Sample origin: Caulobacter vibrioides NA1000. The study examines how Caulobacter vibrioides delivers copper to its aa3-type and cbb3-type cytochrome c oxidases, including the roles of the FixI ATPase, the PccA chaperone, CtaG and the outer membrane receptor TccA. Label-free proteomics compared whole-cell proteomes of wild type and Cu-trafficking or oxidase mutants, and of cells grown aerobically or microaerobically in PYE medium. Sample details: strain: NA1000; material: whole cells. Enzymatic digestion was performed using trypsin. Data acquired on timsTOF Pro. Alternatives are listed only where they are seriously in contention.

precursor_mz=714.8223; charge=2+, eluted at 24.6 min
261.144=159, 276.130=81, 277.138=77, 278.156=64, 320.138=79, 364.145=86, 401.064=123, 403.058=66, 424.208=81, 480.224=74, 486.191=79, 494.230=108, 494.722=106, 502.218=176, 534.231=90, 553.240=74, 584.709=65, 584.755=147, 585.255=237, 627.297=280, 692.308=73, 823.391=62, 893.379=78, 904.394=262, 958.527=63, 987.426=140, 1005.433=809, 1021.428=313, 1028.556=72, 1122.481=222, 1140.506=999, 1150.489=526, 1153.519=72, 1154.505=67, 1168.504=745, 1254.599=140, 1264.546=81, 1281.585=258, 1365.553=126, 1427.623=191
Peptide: FQNNRDETYLE (0.99)
PTMs: none; Molecular formula: C61H89N17O23; Calculated monoisotopic mass: 1427.6317 Da; Share of listed intensity explained: 58%; Protein: TonB-dependent receptor (CCNA_00451, A0A0H3C3S0); Position in protein: 357-367
Ion assignments: 261.144 is y2, 276.130 is b2, 424.208 is y3, 584.755 is b9++, 904.394 is b7, 987.426 is b8-H2O, 1005.433 is b8, 1140.506 is a9, 1150.489 is b9-H2O, 1153.519 is y9, 1168.504 is b9, 1264.546 is b10-NH3, 1281.585 is b10